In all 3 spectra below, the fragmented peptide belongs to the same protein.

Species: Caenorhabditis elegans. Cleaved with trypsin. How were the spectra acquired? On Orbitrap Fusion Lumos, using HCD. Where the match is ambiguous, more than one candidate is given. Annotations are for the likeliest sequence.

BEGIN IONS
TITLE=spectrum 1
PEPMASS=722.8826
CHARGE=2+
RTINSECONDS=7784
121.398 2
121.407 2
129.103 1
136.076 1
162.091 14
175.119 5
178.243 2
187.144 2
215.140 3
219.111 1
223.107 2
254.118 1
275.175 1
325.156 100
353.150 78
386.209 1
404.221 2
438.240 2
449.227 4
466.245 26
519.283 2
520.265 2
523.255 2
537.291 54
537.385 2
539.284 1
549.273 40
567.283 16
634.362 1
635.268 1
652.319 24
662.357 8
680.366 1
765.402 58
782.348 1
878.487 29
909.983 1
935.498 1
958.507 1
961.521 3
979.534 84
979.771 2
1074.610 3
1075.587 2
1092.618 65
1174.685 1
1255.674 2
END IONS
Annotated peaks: 175.119 [y_1 +R] | 537.291 [y_5] | 652.319 [y_6 +D] | 765.402 [y_7 +I] | 878.487 [y_8 +I] | 979.534 [y_9 +T] | 1092.618 [y_10 +I] | 1255.674 [y_11 +Y] | 353.150 [b_2 +[+26.0157]-YY] | 567.283 [b_4 +IT] | 680.366 [b_5 +I] | 449.227 [y_4-NH3] | 520.265 [y_5-NH3] | 1074.610 [y_10-H2O] | 1075.587 [y_10-NH3] | 549.273 [b_4-H2O] | 662.357 [b_5-H2O] | 162.091 [a_1] | 325.156 [a_2] | 438.240 [a_3] | 539.284 [a_4] | 187.144 [int. IT-CO] | 215.140 [int. IT] | 136.076 [Y immonium]
Leading candidate: [+26.0157]-YYITIIDAPGHR
ID confidence: 85%

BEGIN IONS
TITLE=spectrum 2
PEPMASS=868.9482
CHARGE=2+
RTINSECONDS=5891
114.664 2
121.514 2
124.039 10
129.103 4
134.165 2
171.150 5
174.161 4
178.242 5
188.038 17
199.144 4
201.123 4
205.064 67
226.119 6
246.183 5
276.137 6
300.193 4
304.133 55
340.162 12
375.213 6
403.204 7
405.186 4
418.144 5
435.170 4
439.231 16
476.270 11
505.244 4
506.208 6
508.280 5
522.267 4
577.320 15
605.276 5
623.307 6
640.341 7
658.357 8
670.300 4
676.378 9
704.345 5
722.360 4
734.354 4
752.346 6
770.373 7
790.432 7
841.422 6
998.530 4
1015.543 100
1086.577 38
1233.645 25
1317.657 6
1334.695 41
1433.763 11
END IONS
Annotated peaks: 246.183 [y_2 +VK] | 476.270 [y_4 +TE] | 577.320 [y_5 +T] | 676.378 [y_6 +V] | 790.432 [y_7 +N] | 1015.543 [y_9 +PQ] | 508.280 [y_9++] | 1086.577 [y_10 +A] | 1233.645 [y_11 +F] | 1334.695 [y_12 +T] | 1433.763 [y_13 +V] | 205.064 [b_2 +GM[+15.9949]] | 304.133 [b_3 +V] | 403.204 [b_4 +V] | 722.360 [b_7 +TFA] | 129.103 [y_1-H2O] | 998.530 [y_9-NH3] | 1317.657 [y_12-NH3] | 658.357 [b_7-CH4SO] | 704.345 [b_7-H2O] | 276.137 [a_3] | 171.150 [int. VV-CO] | 199.144 [int. VV] | 201.123 [int. VT] | 226.119 [int. PQ] | 300.193 [int. VVT] | 340.162 [int. PQN] | 439.231 [int. PQNV]
Leading candidate: GM[+15.9949]VVTFAPQNVTTEVK
ID confidence: 99%

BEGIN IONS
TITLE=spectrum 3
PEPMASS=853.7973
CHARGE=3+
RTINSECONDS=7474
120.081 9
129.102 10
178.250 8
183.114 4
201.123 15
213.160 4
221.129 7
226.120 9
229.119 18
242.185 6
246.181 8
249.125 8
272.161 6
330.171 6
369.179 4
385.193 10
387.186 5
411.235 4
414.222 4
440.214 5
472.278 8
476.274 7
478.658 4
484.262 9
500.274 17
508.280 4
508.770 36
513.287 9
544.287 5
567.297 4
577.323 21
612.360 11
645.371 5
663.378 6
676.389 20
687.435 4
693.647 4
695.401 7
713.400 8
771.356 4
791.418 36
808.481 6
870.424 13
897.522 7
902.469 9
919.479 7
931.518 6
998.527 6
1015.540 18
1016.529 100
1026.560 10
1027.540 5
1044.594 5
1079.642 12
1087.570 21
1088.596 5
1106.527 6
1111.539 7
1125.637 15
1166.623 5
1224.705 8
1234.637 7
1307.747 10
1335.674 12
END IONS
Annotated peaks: 246.181 [y_2 +VK] | 476.274 [y_4 +TE] | 577.323 [y_5 +T] | 676.389 [y_6 +V] | 791.418 [y_7 +N[+0.9840]] | 919.479 [y_8 +Q] | 1016.529 [y_9 +P] | 508.770 [y_9++] | 1087.570 [y_10 +A] | 544.287 [y_10++] | 1234.637 [y_11 +F] | 1335.674 [y_12 +T] | 229.119 [b_2 +VE] | 330.171 [b_3 +T] | 387.186 [b_4 +G] | 500.274 [b_5 +I] | 1026.560 [b_10] | 1125.637 [b_11 +V] | 1224.705 [b_12 +V] | 663.378 [b_13++ +T] | 129.102 [y_1-H2O] | 998.527 [y_9-H2O] | 369.179 [b_4-H2O] | 1307.747 [b_13-H2O] | 201.123 [a_2] | 472.278 [a_5] | 221.129 [int. TF-CO] | 226.120 [int. PQ] | 242.185 [int. IK] | 249.125 [int. TF] | 272.161 [int. TGI] | 385.193 [int. PGMV] | 414.222 [int. KPGM] | 440.214 [int. PQN[+0.9840]V] | 484.262 [int. PGMVV] | 120.081 [F immonium]
Leading candidate: VETGIIKPGMVVTFAPQN[+0.9840]VTTEVK
ID confidence: 98%

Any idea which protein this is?
Elongation factor 1-alpha (eef-1A.1, P53013).

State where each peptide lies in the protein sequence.
YYITIIDAPGHR (85-96), VETGIIKPGMVVTFAPQNVTTEVK (267-290), GMVVTFAPQNVTTEVK (275-290).

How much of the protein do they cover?
36 of its 463 residues (8%).